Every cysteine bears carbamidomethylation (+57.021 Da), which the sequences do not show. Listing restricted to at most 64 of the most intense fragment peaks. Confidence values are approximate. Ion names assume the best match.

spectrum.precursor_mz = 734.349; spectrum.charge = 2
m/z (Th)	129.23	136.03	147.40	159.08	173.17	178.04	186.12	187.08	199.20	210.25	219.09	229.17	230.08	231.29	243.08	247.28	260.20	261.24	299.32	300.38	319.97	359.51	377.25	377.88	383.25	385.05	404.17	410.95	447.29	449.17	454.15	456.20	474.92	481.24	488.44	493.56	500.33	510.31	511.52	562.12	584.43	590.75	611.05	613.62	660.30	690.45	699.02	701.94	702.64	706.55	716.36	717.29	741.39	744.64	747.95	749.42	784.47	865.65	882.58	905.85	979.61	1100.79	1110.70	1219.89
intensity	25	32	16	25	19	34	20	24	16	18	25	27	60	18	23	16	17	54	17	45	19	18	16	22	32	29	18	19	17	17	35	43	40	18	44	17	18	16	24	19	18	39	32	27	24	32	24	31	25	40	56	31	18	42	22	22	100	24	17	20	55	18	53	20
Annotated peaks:
y1-H2O 129.23
Imm-Y 136.03
y1 147.40
b2 173.17
b3 230.08
y3-H2O 299.32
y4 404.17
y7 702.64
b7-NH3 749.42
y8 865.65
y9 979.61
y10 1110.70
Peptide candidates:
- DGGQMNYAQVSVAK (confident, 99%)
PTMs: none; Formula: C61H98N18O22S; Calculated monoisotopic mass: 1466.6824 Da; Organism: Deinococcus radiodurans; Measured neutral mass: 1466.683 Da; Stretches of unproven order: D1-G2, A8-V10, S11-A13

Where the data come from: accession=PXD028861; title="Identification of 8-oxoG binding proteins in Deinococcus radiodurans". This one is from Deinococcus radiodurans R1 = ATCC 13939 = DSM 20539. The sample: strain: R1 (ATCC 13939); material: whole-cell lysate; genotype: wild type; treatment: 8-oxoG-modified RNA bait; medium: TGY; time: harvested at OD600 0.8; extract: RNA affinity pull-down eluate. Proteolysis was carried out with trypsin. MS/MS fragmentation: HCD. Expect fragment mass errors of up to 0.5 m/z.